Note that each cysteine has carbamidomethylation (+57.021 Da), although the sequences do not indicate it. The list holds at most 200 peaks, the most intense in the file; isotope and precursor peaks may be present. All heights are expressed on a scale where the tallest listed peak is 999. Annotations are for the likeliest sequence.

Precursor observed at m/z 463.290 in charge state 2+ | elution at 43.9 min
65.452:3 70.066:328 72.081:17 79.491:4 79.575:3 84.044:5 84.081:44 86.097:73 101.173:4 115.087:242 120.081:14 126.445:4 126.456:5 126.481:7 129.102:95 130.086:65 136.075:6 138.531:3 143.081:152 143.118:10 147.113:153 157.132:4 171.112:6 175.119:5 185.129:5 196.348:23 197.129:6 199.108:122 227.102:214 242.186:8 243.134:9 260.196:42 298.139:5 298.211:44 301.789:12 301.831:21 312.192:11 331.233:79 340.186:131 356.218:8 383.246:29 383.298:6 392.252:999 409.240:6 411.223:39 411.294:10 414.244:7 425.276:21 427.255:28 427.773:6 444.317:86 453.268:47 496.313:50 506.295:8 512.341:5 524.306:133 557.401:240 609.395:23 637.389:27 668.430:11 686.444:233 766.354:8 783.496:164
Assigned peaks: 147.113 = y1 +K, 260.196 = y2 +L, 331.233 = y3 +A, 444.317 = y4 +I, 557.401 = y5 +I, 686.444 = y6 +E, 783.496 = y7 +P, 392.252 = y7++, 427.773 = y8++ +A, 143.081 = b2 +AA, 129.102 = y1-H2O, 130.086 = y1-NH3, 242.186 = y2-H2O, 668.430 = y6-H2O, 383.246 = y7-H2O++, 115.087 = a2, 157.132 = internal IA-CO, 185.129 = internal IA, 199.108 = internal PE-CO, 227.102 = internal PE, 243.134 = internal EI, 298.139 = internal APE, 298.211 = internal IIA, 340.186 = internal PEI, 356.218 = internal EII, 411.223 = internal APEI, 411.294 = internal IIAL, 427.255 = internal EIIA, 453.268 = internal PEII, 524.306 = internal PEIIA, 637.389 = internal PEIIAL, 70.066 = imm(P), 84.044 = imm(E-H2O), 84.081 = imm(K-NH3), 86.097 = imm(L/I)
Call: AAPEIIALK
ID confidence: 0.99
Also possible: none found
Modified residues: none
Chemical formula: C43H76N10O12
Explained intensity: 93%
Bond coverage: 8 of 8
Taxon: Sordaria macrospora
Neutral mass: 924.565 Da
Peptide ends: one end was not made by the enzyme

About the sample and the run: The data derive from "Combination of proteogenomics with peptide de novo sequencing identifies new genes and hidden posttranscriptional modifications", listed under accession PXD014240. organism=Sordaria macrospora. The sample: strain: R19027 (wild type); genotype: wild type; genome: PRJNA391581; material: mycelium; time: 7 days; medium: BMM liquid medium; method: trypsin digestion, pH 8. The digest was prepared with trypsin.